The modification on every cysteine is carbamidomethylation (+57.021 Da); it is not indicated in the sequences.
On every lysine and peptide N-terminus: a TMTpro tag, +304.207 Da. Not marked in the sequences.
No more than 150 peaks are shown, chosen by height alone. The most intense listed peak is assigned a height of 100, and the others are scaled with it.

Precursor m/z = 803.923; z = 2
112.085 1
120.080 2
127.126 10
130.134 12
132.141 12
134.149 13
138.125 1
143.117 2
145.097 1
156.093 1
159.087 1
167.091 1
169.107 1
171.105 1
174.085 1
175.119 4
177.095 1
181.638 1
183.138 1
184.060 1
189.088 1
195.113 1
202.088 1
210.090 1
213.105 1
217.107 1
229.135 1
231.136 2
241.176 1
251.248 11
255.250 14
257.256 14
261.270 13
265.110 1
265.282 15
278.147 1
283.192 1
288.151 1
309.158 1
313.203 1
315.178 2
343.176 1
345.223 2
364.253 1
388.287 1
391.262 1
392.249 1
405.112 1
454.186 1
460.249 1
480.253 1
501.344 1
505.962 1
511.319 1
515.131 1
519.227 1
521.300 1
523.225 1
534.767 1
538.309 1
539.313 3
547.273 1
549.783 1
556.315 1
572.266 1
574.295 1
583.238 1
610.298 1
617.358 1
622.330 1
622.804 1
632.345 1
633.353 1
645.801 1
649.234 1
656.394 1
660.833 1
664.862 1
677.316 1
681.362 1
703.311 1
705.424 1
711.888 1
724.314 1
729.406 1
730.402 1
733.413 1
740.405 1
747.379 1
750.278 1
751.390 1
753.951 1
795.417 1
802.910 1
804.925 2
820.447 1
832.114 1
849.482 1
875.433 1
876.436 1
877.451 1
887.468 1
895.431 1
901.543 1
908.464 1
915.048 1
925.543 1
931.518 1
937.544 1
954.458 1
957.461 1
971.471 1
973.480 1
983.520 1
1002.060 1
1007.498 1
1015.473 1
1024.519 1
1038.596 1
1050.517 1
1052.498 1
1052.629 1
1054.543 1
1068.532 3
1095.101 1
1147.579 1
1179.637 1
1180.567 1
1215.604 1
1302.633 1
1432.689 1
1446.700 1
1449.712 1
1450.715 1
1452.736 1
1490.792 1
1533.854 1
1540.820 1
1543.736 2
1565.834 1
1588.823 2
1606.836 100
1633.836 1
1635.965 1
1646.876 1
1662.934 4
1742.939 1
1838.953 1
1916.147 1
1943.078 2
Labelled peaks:
175.119	y1 +R
345.223	y3 +GL
460.249	y4 +D
971.471	y9
1068.532	y10 +P
534.767	y10(2+)
1215.604	y11 +F
392.249	b1 +S
539.313	b2 +F
733.413	b4 +PP
931.518	b6 +PT
1147.579	b8 +SE
572.266	y5-17
954.458	y9-17
1050.517	y10-18
521.300	b2-18
364.253	a1
511.319	a2
705.424	a4
795.417	parent-17(2+)
1606.836	parent
120.080	immonium F
127.126	reporter ion
130.134	reporter ion
132.141	reporter ion
134.149	reporter ion
Matches:
1. SFPPPTSEDGLR [fairly high, 90%]
Calculated mass: 1605.8323 Da | Explained intensity: 56% | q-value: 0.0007 | Source protein: Methylosome subunit pICln (Clns1a, A0A9J7FN44) | Species: Cricetulus griseus | Neutral mass: 1605.831 Da

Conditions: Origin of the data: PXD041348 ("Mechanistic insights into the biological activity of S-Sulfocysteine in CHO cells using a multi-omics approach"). The sample was obtained from Cricetulus griseus. Sample details: run type: fraction series; strain: CHO-K1 GS; material: cells; extract: tryptic peptides, high pH reversed-phase fraction; fraction: fraction 2. The digesting enzyme was trypsin. Recorded on timsTOF Pro.